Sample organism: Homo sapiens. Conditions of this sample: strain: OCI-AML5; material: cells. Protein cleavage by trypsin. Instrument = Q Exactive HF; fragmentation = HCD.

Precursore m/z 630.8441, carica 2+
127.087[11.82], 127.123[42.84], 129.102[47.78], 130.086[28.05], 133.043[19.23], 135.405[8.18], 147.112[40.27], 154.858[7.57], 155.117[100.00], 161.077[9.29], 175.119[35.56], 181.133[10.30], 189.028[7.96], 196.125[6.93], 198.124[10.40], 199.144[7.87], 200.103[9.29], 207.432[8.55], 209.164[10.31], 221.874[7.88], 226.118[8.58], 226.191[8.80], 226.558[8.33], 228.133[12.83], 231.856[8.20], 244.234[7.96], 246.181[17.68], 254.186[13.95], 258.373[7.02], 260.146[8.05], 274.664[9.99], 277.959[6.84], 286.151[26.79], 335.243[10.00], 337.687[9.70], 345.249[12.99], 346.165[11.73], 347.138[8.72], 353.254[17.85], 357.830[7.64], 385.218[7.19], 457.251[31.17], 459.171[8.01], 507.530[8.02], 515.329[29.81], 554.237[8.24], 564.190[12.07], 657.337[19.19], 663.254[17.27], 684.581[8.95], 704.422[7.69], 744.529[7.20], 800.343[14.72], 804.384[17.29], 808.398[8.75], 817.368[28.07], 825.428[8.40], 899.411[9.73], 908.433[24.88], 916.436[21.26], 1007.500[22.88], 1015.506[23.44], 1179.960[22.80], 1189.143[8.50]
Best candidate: [Delta:H(2)C(2)]-KVVGC[Carbamidomethyl]SC[Carbamidomethyl]VVVK
Confidence: good
Calculated monoisotopic mass: 1259.6730 Da
Precursor error: +0.5 ppm
Share of listed intensity explained: 52%
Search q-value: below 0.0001
Protein match: Small ribosomal subunit protein eS12 (RPS12, P25398)
Protein's organism: Homo sapiens
Order taken from the database: G4-S6
Fragment annotation:
127.123,a1
129.102,y1-H2O
130.086,y1-NH3
133.043,imm C(cam)
147.112,y1
155.117,b1
199.144,int. VV
226.191,a2
246.181,y2
254.186,b2
335.243,b3-H2O
345.249,y3
347.138,int. SC[Carbamidomethyl]V
353.254,b3
657.337,b6
800.343,b7-NH3
817.368,b7
899.411,b8-NH3
908.433,y8
916.436,b8
1007.500,y9
1015.506,b9